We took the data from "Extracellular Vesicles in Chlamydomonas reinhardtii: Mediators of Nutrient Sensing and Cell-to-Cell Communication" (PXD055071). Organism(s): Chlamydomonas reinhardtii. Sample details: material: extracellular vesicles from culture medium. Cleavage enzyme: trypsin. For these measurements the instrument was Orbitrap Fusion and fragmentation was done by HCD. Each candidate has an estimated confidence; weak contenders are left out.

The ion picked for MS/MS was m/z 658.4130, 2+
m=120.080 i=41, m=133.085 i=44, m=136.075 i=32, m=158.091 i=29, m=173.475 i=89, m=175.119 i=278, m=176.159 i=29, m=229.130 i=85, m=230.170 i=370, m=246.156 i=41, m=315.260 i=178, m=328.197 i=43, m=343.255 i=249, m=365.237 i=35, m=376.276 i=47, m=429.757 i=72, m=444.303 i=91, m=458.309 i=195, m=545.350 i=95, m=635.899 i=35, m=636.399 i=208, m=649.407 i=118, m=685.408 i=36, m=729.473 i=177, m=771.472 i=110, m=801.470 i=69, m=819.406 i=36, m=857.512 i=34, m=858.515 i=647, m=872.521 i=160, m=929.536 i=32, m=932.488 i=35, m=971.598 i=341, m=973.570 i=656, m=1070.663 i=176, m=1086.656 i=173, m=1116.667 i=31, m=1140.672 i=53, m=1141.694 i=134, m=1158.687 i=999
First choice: (+229.16)-ITTLAELVAR
Certainty: firm, 99%
Monoisotopic mass: 1314.8074 Da | Precursor mass error: +3.1 ppm | Intensity explained: 66% | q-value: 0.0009 | Protein: Protease Do-like PDZ domain-containing protein (CHLRE_13g579901v5, A0A2K3D0A8) | Species: Chlamydomonas reinhardtii
Identified fragments: [(175.119, "y1"), (246.156, "y2"), (458.309, "y4"), (771.472, "y7"), (872.521, "y8"), (973.570, "y9"), (343.255, "b1"), (444.303, "b2"), (545.350, "b3"), (729.473, "b5"), (858.515, "b6"), (971.598, "b7"), (1070.663, "b8"), (1141.694, "b9"), (158.091, "y1-NH3"), (229.130, "y2-NH3"), (328.197, "y3-NH3"), (315.260, "a1"), (649.407, "precursor-H2O++"), (230.170, "cleaved tag")]